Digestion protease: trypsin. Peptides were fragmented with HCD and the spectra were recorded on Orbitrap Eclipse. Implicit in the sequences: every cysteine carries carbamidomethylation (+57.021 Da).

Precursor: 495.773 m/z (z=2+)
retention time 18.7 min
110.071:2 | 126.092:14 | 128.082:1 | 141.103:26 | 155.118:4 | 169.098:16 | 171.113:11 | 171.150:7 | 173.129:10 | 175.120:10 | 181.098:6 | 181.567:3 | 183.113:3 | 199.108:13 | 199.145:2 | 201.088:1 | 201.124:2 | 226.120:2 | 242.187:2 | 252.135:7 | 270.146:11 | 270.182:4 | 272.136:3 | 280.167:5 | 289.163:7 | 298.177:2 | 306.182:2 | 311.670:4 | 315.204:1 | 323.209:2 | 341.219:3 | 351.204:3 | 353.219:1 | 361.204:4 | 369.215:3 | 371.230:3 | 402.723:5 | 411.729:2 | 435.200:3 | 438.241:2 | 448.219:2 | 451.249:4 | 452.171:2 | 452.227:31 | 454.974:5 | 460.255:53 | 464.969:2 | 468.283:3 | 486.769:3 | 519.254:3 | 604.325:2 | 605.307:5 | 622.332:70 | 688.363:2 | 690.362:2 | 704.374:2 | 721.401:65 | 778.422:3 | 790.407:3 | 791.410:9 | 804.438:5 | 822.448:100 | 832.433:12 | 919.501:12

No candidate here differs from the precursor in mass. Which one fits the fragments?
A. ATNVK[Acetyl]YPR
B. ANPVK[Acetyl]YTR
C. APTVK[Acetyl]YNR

C
The matched b and y ions number 3 for A, 3 for B and 14 for C.

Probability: 0.99
Peak labels: 126.092 (immonium K(ac)-NH3) | 141.103 (a2) | 169.098 (b2) | 171.113 (internal PT-CO) | 173.129 (internal TV-CO) | 175.120 (y1) | 181.098 (internal PT-H2O) | 183.113 (internal TV-H2O) | 199.108 (internal PT) | 201.124 (internal TV) | 242.187 (internal VK[Acetyl]-CO) | 252.135 (b3-H2O) | 270.146 (b3) | 270.182 (internal VK[Acetyl]) | 272.136 (y2-NH3) | 280.167 (internal PTV-H2O) | 289.163 (y2) | 298.177 (internal PTV) | 311.670 (y4 2+) | 341.219 (a4) | 351.204 (b4-H2O) | 353.219 (internal TVK[Acetyl]-H2O) | 361.204 (y5 2+) | 369.215 (b4) | 371.230 (internal TVK[Acetyl]) | 402.723 (y6-H2O 2+) | 411.729 (y6 2+) | 435.200 (y3-NH3) | 448.219 (internal K[Acetyl]YN) | 451.249 (y7-H2O 2+) | 452.227 (y3) | 460.255 (y7 2+) | 468.283 (internal PTVK[Acetyl]) | 486.769 (parent-H2O 2+) | 604.325 (y4-H2O) | 605.307 (y4-NH3) | 622.332 (y4) | 704.374 (y5-NH3) | 721.401 (y5) | 804.438 (y6-H2O) | 822.448 (y6) | 919.501 (y7)